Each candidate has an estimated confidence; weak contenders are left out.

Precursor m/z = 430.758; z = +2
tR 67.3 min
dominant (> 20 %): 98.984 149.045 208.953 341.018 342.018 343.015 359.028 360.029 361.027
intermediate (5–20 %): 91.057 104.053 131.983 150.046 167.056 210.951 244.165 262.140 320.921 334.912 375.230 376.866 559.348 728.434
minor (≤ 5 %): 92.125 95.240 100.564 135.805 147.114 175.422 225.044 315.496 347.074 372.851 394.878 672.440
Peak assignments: y1 = 147.114, y2 = 262.140, y3 = 375.230, y5 = 559.348, y6 = 672.440
Putative peptide: TSIAIIDK
ID confidence: probable, 90%
Modified residues: none
Monoisotopic mass: 859.5015 Da
Intensity explained: 5%
Bond coverage: 5 of 7
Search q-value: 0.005
From protein: Ribose-phosphate pyrophosphokinase 1 (prs1, P65239)
Species: Streptococcus pneumoniae
Neutral mass: 859.501 Da
Order not shown by the fragments: T1-S2, A4-I5

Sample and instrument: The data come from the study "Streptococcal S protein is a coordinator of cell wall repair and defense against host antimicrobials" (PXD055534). Organism(s): Streptococcus pneumoniae D39. The study examines how the conserved streptococcal S protein (Ess) coordinates cell wall repair and modification in Streptococcus pneumoniae. Proteins interacting with the S protein were identified by GFP-Trap pull-down of a GFP-Ess fusion strain compared with a strain expressing GFP alone as a negative control, followed by LC-MS/MS. The sample: strain: D39; material: cell lysate; medium: C+Y medium; time: exponential phase (OD600 0.2); extract: GFP-Trap pull-down. The digestion used trypsin. The peptides were measured on Orbitrap Exploris 480.